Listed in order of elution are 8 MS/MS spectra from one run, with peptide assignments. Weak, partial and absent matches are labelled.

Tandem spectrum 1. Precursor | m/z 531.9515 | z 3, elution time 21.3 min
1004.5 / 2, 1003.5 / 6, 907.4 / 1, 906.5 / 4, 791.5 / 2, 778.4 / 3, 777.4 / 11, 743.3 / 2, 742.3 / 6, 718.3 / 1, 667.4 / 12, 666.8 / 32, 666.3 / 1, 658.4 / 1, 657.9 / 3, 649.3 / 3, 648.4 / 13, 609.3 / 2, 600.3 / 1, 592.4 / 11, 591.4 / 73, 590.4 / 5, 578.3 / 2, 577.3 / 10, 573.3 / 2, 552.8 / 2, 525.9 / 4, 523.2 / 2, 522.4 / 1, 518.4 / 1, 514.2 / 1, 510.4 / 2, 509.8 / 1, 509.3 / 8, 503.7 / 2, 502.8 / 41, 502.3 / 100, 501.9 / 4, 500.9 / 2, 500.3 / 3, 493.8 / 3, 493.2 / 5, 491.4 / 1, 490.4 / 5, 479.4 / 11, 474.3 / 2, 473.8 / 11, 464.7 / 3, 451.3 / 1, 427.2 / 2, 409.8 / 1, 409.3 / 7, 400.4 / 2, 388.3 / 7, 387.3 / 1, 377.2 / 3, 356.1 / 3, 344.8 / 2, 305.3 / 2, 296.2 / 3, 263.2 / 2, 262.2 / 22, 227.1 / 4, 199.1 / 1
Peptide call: TGK[TMTpro]PEEASLDSR
Confidence: near certain
Also possible: none found
Modified residues: a TMTpro tag on K3
Intensity explained: 73%
Bonds covered: 9 of 11
Protein: Replication termination factor 2 (RTF2, Q9BY42)
Taxon: Homo sapiens
Labelled peaks: y2 (262.2), b3++ (296.2), y3 (377.2), b5++ (409.3), b6++ (473.8), y10+++ (479.4), y4 (490.4), y4 isotope (491.4), y9-H2O++ (493.2), b7-H2O++ (500.3), y9++ (502.3), b7++ (509.3), y5 (577.3), y5 isotope (578.3), b3 (591.4), b3 isotope (592.4), b9++ (609.3), y6 (648.4), y6 isotope (649.3), b10-H2O++ (657.9), b10++ (666.8), y7 (777.4), y7 isotope (778.4), y8 (906.5), y8 isotope (907.4), y9 (1003.5), y9 isotope (1004.5)

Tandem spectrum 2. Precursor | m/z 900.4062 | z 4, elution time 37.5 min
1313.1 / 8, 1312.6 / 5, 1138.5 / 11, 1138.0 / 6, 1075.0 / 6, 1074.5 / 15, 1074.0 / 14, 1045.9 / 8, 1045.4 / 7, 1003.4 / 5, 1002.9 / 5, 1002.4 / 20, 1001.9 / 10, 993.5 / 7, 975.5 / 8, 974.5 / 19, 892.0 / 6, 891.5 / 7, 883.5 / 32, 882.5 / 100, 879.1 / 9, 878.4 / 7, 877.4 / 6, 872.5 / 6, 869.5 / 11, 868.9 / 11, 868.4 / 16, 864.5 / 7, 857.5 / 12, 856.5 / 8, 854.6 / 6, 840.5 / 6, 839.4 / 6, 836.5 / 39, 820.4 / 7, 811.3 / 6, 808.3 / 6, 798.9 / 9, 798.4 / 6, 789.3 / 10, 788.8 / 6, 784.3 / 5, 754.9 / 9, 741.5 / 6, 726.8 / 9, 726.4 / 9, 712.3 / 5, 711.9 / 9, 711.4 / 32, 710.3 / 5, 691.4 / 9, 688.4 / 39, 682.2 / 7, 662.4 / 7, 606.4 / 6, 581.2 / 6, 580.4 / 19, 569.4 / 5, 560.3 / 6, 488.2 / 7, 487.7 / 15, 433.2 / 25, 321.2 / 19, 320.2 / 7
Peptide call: [TMTpro]-QPGSTAQYDAGAGSPEAEPTDSDSPPSSSADASR selected as M+1
Confidence: very likely
Also possible: none found
Modified residues: a TMTpro tag on the N-terminus
Intensity explained: 17%
Bonds covered: 8 of 33
Protein: Cyclin-G-associated kinase (GAK, O14976)
Taxon: Homo sapiens
Labelled peaks: b1 (433.2), y10++ or b7++ (487.7), y6 (606.4), b12++ (726.4), b13++ (754.9), y16++ (788.8), y9 (877.4), y10 or b7 (974.5), y20++ (1001.9), y21++ (1045.4), y22++ (1074.0), y24++ (1138.0)

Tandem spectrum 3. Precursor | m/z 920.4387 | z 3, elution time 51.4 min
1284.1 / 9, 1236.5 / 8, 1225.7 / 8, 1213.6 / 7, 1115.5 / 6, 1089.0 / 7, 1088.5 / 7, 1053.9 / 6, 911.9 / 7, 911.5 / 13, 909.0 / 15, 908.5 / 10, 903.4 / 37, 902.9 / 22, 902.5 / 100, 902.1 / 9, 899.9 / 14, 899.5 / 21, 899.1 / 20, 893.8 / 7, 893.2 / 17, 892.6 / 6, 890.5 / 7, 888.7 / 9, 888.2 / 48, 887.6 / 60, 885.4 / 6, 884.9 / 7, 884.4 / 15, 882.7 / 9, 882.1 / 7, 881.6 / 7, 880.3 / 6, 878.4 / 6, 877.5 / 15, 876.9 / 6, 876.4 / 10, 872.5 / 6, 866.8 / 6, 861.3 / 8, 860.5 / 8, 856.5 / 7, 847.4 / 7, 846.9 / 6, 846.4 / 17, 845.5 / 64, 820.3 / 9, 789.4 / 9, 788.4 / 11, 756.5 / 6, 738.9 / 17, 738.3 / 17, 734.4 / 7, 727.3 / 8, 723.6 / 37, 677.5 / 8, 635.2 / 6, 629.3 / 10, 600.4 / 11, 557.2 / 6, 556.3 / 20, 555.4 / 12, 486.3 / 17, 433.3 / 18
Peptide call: [TMTpro]-QPVSEPPADQVASDM[Oxidation]PHS[Phospho]PTLR
Confidence: likely
Also possible: none found
Labelled peaks: b1 (433.3), y4 (486.3), y5-H3PO4 (555.4), b3 (629.3), y5-H2O (635.2), b11++ (727.3), b5 (845.5), b5 isotope (846.4), parent-H3PO4+++ (888.2), y17-H3PO4++ (909.0), b17++ (1053.9), b18-H3PO4++ (1088.5), b9 (1225.7), b21-H2O++ (1284.1)

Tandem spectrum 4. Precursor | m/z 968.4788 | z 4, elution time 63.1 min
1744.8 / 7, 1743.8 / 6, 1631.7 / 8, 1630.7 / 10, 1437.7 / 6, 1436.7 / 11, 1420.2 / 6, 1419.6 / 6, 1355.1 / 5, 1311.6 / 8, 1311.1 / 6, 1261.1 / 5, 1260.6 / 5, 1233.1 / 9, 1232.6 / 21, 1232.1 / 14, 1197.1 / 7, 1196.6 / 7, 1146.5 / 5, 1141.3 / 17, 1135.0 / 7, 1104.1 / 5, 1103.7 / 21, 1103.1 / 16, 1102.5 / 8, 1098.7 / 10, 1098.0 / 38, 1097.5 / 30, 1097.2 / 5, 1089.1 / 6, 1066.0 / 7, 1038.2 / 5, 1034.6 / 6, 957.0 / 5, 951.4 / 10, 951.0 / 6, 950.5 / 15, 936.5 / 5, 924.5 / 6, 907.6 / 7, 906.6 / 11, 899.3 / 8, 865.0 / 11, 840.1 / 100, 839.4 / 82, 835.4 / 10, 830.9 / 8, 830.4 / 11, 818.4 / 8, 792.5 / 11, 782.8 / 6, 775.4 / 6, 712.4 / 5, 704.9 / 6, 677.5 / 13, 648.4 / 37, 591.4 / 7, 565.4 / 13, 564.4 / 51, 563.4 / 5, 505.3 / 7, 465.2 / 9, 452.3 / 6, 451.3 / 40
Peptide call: AAGSPSSSDQDEK[TMTpro]LPGQDESTAGTSEQNDILK[TMTpro]
Confidence: near certain
Also possible: none found
Modified residues: a TMTpro tag on K13 and a TMTpro tag on K32
Intensity explained: 42%
Bonds covered: 14 of 31
Protein: Protein PRRC2C (PRRC2C, Q9Y520)
Taxon: Homo sapiens
Labelled peaks: y1 (451.3), y1 isotope (452.3), y2 (564.4), y2 isotope (565.4), y3 (677.5), y10++ (704.9), y4-NH3 (775.4), b13++ (782.8), y4 (792.5), b14-H2O++ (830.4), b14++ (839.4), y5 (906.6), y6 (1034.6), y18++ (1098.0), b19++ (1102.5), b21++ (1196.6), b22++ (1232.6), b23++ (1260.6), b24++ (1311.6), b25++ (1355.1), b26++ (1419.6)

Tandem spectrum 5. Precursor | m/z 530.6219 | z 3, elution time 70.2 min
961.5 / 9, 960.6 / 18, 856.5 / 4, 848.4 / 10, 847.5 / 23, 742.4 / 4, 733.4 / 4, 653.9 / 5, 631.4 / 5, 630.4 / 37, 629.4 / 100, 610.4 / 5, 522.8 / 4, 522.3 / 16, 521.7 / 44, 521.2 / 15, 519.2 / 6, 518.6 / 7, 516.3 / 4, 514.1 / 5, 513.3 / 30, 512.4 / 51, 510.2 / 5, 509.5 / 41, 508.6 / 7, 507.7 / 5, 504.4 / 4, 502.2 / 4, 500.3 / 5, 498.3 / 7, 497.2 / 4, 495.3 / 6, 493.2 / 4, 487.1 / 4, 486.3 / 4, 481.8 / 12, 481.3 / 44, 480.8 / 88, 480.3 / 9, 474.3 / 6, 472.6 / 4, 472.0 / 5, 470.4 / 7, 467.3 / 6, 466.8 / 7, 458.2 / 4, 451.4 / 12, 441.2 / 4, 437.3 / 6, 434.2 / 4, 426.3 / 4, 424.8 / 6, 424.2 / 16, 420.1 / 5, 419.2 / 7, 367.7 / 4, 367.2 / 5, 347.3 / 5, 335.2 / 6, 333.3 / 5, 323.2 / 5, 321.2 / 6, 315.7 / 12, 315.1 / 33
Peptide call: [TMTpro]-ELGENLPIEDR selected as M+1
Confidence: near certain
Also possible: none found
Modified residues: a TMTpro tag on the N-terminus
Intensity explained: 48%
Bonds covered: 6 of 10
Protein: Serine/threonine-protein phosphatase 2A 65 kDa regulatory subunit A beta isoform (PPP2R1B, P30154)
Taxon: Homo sapiens
Labelled peaks: y5++ (315.1), y3 (419.2), b5++ (424.2), b1 (434.2), b6++ (480.8), y9++ (521.7), y5 (629.4), y5 isotope (630.4), b4 (733.4), y6 (742.4), b5 (847.5), b5 isotope (848.4), y7 (856.5), b6 (960.6), b6 isotope (961.5)

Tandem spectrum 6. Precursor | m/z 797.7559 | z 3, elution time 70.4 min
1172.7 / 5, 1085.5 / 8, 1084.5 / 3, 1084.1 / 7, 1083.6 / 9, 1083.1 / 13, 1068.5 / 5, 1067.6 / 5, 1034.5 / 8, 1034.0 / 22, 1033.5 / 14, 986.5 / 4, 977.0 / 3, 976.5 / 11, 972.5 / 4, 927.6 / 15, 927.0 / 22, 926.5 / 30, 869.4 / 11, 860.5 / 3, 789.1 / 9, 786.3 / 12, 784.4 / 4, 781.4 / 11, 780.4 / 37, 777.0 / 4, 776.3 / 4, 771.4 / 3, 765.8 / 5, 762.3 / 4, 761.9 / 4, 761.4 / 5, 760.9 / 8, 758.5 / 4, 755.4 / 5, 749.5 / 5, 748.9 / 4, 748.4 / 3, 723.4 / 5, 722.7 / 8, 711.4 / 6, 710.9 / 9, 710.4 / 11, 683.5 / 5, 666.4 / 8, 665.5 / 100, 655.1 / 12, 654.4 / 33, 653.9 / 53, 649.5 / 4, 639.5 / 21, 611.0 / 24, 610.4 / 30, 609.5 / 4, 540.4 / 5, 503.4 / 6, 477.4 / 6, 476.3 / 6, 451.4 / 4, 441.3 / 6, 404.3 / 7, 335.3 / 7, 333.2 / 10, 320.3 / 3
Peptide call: LLVDVDESTLSPEEQK[TMTpro]ER
Confidence: near certain
Also possible: none found
Modified residues: a TMTpro tag on K16
Intensity explained: 28%
Bonds covered: 10 of 17
Protein: Splicing factor 3B subunit 1 (SF3B1, O75533)
Taxon: Homo sapiens
Labelled peaks: b4 (441.3), b5 (540.4), y7++ (610.4), y8++ (653.9), y9++ (710.4), y10++ (760.9), b7 (784.4), y12++ (869.4), y13++ (926.5), b9 (972.5), y15++ (1033.5), b10-H2O (1067.6), y16++ (1083.1), b10 (1085.5), b11 (1172.7)

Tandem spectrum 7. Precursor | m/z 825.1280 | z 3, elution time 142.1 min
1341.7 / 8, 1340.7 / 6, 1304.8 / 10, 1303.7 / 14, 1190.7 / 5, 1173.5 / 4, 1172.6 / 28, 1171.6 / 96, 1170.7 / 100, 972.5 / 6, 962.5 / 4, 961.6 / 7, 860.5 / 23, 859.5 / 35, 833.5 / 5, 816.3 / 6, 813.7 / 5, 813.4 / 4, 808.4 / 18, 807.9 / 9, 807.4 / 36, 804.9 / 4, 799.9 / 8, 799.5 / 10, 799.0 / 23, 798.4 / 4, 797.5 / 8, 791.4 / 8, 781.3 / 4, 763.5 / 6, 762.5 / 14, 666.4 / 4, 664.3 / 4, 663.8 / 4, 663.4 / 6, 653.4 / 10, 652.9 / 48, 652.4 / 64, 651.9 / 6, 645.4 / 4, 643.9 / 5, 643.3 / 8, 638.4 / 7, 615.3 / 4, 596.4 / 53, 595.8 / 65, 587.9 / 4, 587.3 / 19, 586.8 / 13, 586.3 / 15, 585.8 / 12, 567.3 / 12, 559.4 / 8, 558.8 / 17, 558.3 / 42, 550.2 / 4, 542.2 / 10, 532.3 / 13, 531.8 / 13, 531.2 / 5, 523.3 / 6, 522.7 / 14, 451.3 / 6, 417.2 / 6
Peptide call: [TMTpro]-ASSIVAQTAGIPTLPWSGSGLR
Confidence: very likely
Also possible: none found
Modified residues: a TMTpro tag on the N-terminus
Intensity explained: 44%
Bonds covered: 10 of 21
Protein: Acetyl-CoA carboxylase 1 (ACACA, Q13085)
Taxon: Homo sapiens
Labelled peaks: b8++ (531.8), b3-H2O (532.3), b3 (550.2), y11++ (586.3), b10++ (595.8), b11-H2O++ (643.3), b4-H2O (645.4), b11++ (652.4), b4 (663.4), b5 or y7 (762.5), b14-H2O++ (799.0), b14++ (807.9), b6 (833.5), y8 (859.5), y8 isotope (860.5), b7 (961.6), y9 (972.5), y11 (1170.7), b10 (1190.7), b11 (1303.7), b11 isotope (1304.8), y13 (1340.7)

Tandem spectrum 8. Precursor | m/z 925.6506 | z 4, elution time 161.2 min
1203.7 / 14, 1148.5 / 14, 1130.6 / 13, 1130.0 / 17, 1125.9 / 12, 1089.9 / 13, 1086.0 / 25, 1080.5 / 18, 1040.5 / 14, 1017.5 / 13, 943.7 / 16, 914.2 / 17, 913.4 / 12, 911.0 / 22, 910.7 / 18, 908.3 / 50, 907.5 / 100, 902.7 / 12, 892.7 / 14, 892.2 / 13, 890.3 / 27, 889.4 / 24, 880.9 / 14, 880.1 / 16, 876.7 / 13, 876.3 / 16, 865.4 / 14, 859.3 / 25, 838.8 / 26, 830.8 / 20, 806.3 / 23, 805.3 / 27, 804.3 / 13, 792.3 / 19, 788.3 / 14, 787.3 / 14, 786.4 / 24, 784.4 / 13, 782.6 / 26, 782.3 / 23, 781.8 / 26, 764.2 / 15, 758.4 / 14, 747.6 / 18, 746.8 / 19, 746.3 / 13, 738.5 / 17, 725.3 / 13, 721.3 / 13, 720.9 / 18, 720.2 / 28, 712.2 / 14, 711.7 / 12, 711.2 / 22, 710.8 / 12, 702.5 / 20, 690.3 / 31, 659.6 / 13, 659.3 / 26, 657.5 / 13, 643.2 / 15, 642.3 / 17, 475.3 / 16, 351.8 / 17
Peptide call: [TMTpro]-GLPDVTDC[Carbamidomethyl]EEAALDDLC[Carbamidomethyl]AAETDVEDPEVEC[Carbamidomethyl]G selected as M+1
Confidence: toss-up
Also possible: none found
Labelled peaks: b2 (475.3), y6 (690.3), b5 (786.4), b5 isotope (787.3), y7 (805.3), b17++ (1089.9), y10 (1148.5)

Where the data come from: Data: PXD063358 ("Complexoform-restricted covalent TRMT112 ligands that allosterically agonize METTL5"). The sample was obtained from Homo sapiens. Chemical proteomic (activity-based protein profiling) study of bicyclopyrrolidine acrylamide stereoprobes to find proteins they engage stereoselectively in human cancer cells, leading to a TRMT112 ligand that acts only in the METTL5 complex. These runs are fractions of one TMT multiplex from protein-directed ABPP in Ramos cells pretreated with non-alkyne competitors or DMSO and then with stereomatched alkyne probes. Peptides were produced with trypsin as the protease. The method of fragmentation was CID. Low-resolution MS/MS; allow 0.5 m/z on fragment masses.